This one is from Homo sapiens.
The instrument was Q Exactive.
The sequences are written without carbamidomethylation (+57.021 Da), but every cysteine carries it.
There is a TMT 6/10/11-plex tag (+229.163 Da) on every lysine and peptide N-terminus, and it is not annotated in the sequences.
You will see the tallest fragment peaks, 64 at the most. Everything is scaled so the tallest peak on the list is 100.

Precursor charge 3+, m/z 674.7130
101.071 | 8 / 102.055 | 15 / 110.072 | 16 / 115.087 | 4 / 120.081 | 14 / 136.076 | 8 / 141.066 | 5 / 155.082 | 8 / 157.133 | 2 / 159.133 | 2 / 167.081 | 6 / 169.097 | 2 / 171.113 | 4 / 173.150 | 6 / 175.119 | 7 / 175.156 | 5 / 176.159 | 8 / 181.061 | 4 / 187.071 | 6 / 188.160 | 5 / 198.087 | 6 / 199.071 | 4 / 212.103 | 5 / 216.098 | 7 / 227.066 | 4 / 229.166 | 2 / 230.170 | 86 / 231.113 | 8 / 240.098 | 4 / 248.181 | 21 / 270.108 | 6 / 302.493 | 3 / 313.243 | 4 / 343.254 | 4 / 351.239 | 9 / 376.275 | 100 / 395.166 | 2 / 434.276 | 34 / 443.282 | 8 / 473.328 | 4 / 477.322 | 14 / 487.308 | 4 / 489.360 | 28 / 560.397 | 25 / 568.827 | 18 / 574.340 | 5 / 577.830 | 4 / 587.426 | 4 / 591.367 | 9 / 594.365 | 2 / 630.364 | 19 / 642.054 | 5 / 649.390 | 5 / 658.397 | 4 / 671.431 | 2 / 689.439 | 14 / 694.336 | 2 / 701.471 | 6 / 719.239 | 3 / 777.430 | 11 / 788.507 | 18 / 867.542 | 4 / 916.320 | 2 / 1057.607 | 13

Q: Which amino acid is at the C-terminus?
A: K = lysine.

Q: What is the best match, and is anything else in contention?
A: KGGPS[+79.9663]PGDVEAIK
Confidence: secure, 99%
Not ruled out: none close

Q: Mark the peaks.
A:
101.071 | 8 ? / 102.055 | 15 E immonium / 110.072 | 16 ? / 115.087 | 4 ? / 120.081 | 14 ? / 136.076 | 8 ? / 141.066 | 5 ? / 155.082 | 8 int GP / 157.133 | 2 ? / 159.133 | 2 ? / 167.081 | 6 ? / 169.097 | 2 ? / 171.113 | 4 ? / 173.150 | 6 ? / 175.119 | 7 ? / 175.156 | 5 ? / 176.159 | 8 ? / 181.061 | 4 ? / 187.071 | 6 ? / 188.160 | 5 ? / 198.087 | 6 ? / 199.071 | 4 ? / 212.103 | 5 int GGP / 216.098 | 7 ? / 227.066 | 4 ? / 229.166 | 2 ? / 230.170 | 86 whole tag / 231.113 | 8 ? / 240.098 | 4 ? / 248.181 | 21 ? / 270.108 | 6 int PGD / 302.493 | 3 ? / 313.243 | 4 ? / 343.254 | 4 ? / 351.239 | 9 b3^2+ / 376.275 | 100 y1 / 395.166 | 2 ? / 434.276 | 34 b5-H3PO4^2+ / 443.282 | 8 ? / 473.328 | 4 ? / 477.322 | 14 ? / 487.308 | 4 ? / 489.360 | 28 y2 / 560.397 | 25 y3 / 568.827 | 18 b8-H3PO4^2+ / 574.340 | 5 ? / 577.830 | 4 ? / 587.426 | 4 b1 / 591.367 | 9 ? / 594.365 | 2 ? / 630.364 | 19 ? / 642.054 | 5 precursor-H3PO4^3+ / 649.390 | 5 ? / 658.397 | 4 ? / 671.431 | 2 y4-H2O / 689.439 | 14 y4 / 694.336 | 2 ? / 701.471 | 6 b3 / 719.239 | 3 ? / 777.430 | 11 ? / 788.507 | 18 y5 / 867.542 | 4 b5-H3PO4 / 916.320 | 2 ? / 1057.607 | 13 y8

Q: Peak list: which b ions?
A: b1 and b3.

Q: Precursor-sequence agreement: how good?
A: Taking 674.7128 as the calculated m/z, the error equals +0.2 ppm.

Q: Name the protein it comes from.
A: U2 small nuclear ribonucleoprotein A' (SNRPA1, P09661), residues 193 to 205.